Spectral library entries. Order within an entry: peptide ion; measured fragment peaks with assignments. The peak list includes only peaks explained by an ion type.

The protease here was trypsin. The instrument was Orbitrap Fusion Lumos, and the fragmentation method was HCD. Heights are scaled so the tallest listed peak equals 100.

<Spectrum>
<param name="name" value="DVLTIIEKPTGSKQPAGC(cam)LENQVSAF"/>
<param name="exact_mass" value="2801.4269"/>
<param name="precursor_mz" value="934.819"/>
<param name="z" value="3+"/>
<Mz>166.087 524.310 1190.625 411.225 215.103 187.109 429.236 1069.558 237.124 1131.076 328.188 1126.591 1240.162 655.403 159.077 1005.032 324.156 755.928 1238.140 542.319 120.082 784.450 1182.102 131.082 1187.612 243.108 1274.639 1060.556 215.139 1010.510 1382.785 1283.680 1292.600 1074.527 839.966 746.918 637.392 1010.011 948.501</Mz>
<intensity>100 97 95 94 89 82 73 67 64 58 49 48 40 36 35 34 33 33 31 30 26 25 25 24 23 21 21 21 21 20 19 18 18 15 15 14 14 14 14</intensity>
<annotation>"y1" "b5-H2O" "b22²⁺" "b4-H2O" "b2" "a2" "b4" "b20²⁺" "y2" "y21²⁺" "b3" "b21²⁺" "b23²⁺" "b6" "internal-TG" "b19²⁺" "y3" "b14²⁺" "y23²⁺" "b5" "immonium F" "b7" "b22-NH3²⁺" "internal-TG-CO" "y22²⁺" "internal-NQ" "b24-H2O²⁺" "b20-H2O²⁺" "internal-LT" "y19²⁺ iso1" "b13" "b24²⁺" "y12" "y20²⁺" "b16²⁺" "b14-H2O²⁺" "b6-H2O" "y19²⁺" "b18²⁺"</annotation>
</Spectrum>
ID confidence: near certain, 99%